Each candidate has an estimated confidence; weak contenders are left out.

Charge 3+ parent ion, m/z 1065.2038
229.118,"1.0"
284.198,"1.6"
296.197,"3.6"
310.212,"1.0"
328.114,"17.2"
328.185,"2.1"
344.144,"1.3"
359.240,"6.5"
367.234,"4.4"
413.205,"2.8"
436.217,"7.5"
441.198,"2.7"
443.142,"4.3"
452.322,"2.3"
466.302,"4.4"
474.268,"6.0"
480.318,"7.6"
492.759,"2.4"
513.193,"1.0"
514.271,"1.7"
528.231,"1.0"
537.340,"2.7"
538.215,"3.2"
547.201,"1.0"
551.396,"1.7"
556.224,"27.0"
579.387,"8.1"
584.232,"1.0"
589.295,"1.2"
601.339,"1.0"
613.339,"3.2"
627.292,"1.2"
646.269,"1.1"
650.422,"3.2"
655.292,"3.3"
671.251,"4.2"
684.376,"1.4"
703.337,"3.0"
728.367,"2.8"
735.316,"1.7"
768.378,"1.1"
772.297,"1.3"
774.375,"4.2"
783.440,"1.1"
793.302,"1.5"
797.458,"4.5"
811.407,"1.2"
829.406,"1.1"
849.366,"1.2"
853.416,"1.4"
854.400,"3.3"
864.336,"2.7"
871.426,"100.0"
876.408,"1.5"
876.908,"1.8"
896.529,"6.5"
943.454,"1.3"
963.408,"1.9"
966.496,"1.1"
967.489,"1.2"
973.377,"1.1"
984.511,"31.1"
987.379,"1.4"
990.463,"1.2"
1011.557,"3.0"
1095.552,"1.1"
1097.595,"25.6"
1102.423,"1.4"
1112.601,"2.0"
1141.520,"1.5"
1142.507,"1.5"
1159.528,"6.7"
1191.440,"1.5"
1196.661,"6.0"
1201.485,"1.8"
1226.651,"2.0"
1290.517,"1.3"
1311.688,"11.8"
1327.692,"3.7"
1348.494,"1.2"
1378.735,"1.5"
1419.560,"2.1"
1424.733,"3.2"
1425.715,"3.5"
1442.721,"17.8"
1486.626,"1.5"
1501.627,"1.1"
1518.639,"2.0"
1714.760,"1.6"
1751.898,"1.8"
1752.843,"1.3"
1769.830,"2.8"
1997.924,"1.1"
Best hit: LGIPVVAM[Oxidation]VDTNTDPDDIDVIIPANDDAIR
Confidence in the match: confident
PTMs: oxidation on M8
Elemental formula: C137H225N35O50S
Cleavages seen: 22 of 29
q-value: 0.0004
From protein: Small ribosomal subunit protein uS2 (rpsB, Q04HW3)
Precursor neutral mass: 3192.590 Da
Order not shown by the fragments: L1-I3, P4-V5, P15-D17, A28-R30
Peak identities: y8 (871.426), y9 (984.511), internal PDDID (556.224), y10 (1097.595), b14 (1442.721), internal DPD (328.114), y12 (1311.688), b6 (579.387), b5 (480.318), y8²⁺ (436.217), y3 (359.240), b9 (896.529), y4 (474.268), y11 (1196.661), b8 (797.458), internal GIPV (367.234), internal DPDD (443.142), y7 (774.375), b13 (1327.692), internal PVV (296.197), internal PDDIDV (655.292), y8-NH3 (854.400), b7 (650.422), internal PVVAM[Oxidation]V (613.339), y6 (703.337), b10 (1011.557), b17 (1769.830), internal PDDI (441.198), y9²⁺ (492.759), a5 (452.322), internal IDV (328.185), b12 (1226.651), b11 (1112.601), internal PVVAM[Oxidation] (514.271), b3 (284.198), y8-H2O (853.416), internal DDI (344.144), y5 (589.295), y9-NH3 (967.489), y9-H2O (966.496), b19 (1997.924), internal DI (229.118), internal IPV (310.212), internal PANDDA (584.232), internal PANDD (513.193)

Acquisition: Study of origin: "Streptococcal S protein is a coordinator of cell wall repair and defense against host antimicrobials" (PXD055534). The sample analysed here came from Streptococcus pneumoniae D39. The study examines how the conserved streptococcal S protein (Ess) coordinates cell wall repair and modification in Streptococcus pneumoniae. Proteins interacting with the S protein were identified by GFP-Trap pull-down of a GFP-Ess fusion strain compared with a strain expressing GFP alone as a negative control, followed by LC-MS/MS. Sample conditions: strain: D39; material: cell lysate; medium: C+Y medium; time: exponential phase (OD600 0.2); extract: GFP-Trap pull-down. The digestion used trypsin. The instrument was Orbitrap Exploris 480.